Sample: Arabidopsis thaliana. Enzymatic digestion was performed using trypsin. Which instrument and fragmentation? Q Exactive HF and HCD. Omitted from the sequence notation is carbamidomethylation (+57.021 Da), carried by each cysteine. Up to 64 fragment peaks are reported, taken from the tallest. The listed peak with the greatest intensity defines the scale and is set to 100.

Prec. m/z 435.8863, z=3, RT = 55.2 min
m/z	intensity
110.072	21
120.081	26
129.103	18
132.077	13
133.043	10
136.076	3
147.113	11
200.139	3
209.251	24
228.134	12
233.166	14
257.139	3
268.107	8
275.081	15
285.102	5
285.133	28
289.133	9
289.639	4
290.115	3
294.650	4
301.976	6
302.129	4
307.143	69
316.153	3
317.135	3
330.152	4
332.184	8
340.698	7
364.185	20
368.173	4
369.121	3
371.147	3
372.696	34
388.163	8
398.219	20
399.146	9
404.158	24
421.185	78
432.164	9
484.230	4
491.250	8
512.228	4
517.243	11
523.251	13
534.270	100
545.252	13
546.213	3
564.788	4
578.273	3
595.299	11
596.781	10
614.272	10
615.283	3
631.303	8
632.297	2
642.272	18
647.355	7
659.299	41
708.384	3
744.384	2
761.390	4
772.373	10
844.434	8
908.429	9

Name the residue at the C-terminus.
Lysine (K)

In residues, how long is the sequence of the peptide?
10 residues long.

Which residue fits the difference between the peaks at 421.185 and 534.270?
The difference is 113.085, which corresponds to leucine or isoleucine (L/I), residue mass 113.084.

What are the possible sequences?
1. LFHM[+15.9949]NILNCK (99%)

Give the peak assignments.
immonium H 110.072, immonium F 120.081, y(1)-H2O 129.103, immonium C(cam) 133.043, y(1) 147.113, int(NI-CO) 200.139, int(NI) 228.134, a(2) 233.166, int(FH-CO) 257.139, int(NC) 275.081, int(HM[+15.9949]) 285.102, int(FH) 285.133, y(2)-H2O 289.133, y(2)-NH3 290.115, y(2) 307.143, b(5)++ 330.152, int(LNC) 388.163, b(3) 398.219, int(HM[+15.9949]N) 399.146, y(3)-NH3 404.158, y(3) 421.185, b(8)-H2O++ 491.250, int(HM[+15.9949]NI) 512.228, y(4)-NH3 517.243, y(8)++ 523.251, y(4) 534.270, b(4) 545.252, int(FHM[+15.9949]N) 546.213, b(5)-CH4SO 595.299, y(9)++ 596.781, a(5) 631.303, b(5)-NH3 642.272, y(5) 647.355, b(5) 659.299, b(6)-CH4SO 708.384, a(6) 744.384, y(6) 761.390, b(6) 772.373, y(7)-CH4SO 844.434, y(7) 908.429

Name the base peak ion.
What appears at m/z 534.270 is y(4), namely the last 4 residues (LNCK), charge 1+.

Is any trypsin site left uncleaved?
None present.

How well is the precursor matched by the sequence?
Calculated m/z 435.8863 implies an error of +0.1 ppm.